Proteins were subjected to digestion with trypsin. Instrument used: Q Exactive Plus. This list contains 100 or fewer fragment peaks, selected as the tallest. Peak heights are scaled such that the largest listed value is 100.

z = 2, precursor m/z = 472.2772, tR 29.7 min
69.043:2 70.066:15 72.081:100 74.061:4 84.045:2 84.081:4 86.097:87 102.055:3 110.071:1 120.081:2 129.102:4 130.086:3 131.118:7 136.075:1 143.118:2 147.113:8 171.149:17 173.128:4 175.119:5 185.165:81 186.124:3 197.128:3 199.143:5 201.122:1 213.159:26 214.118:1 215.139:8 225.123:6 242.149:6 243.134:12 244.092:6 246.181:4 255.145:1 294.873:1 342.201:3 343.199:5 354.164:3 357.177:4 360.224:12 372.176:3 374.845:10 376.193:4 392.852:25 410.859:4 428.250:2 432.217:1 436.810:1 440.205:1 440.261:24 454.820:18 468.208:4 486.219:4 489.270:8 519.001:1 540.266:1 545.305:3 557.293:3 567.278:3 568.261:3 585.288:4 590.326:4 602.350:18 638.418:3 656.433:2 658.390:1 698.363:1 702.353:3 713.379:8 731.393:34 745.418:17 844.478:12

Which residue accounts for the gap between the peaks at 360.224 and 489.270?
The peaks are 129.046 apart, matching glutamate (E) with residue mass 129.043.

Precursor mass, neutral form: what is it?
Using (m/z − 1.00728) × 2, the mass is 942.540 Da.

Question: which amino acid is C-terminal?
Lysine, K.

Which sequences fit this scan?
VLELENVK, 99%

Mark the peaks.
147.113  y1
246.181  y2
360.224  y3
489.270  y4
602.350  y5
731.393  y6
844.478  y7
213.159  b2
342.201  b3
129.102  y1-H2O
130.086  y1-NH3
343.199  y3-NH3
713.379  y6-H2O
185.165  a2
186.124  internal NV-CO
214.118  internal NV
215.139  internal LE-CO
225.123  internal LE-H2O
243.134  internal LE
244.092  internal EN
354.164  internal ELE-H2O
357.177  internal LEN
372.176  internal ELE
486.219  internal ELEN
72.081  immonium V
84.045  immonium E-H2O
84.081  immonium K-NH3
86.097  immonium L/I
102.055  immonium E

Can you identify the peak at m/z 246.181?
The ion y2 gives the peak at m/z 246.181; it corresponds to the last 2 residues (VK), charge 1+.